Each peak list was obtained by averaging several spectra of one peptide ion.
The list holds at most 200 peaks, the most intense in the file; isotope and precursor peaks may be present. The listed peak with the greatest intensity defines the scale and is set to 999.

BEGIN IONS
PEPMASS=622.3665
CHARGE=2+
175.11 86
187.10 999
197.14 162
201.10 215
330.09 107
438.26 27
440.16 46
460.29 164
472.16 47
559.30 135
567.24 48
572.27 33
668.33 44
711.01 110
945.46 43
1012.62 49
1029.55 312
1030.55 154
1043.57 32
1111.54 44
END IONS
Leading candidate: TLNDQIVLLSK
ID confidence: very likely
Bond coverage: 4 of 10
Assigned peaks: y4 = 460.29 | y5 = 559.30 | y9 = 1029.55 | b5 = 572.27 | y3-NH3 = 330.09 | y9-NH3 = 1012.62 | b2-H2O = 197.14 | b6-NH3 = 668.33 | a2 = 187.10 | y9 isotope = 1030.55

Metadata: Sample: Zea mays. The method of fragmentation was HCD. Fragment tolerance: 0.5 m/z.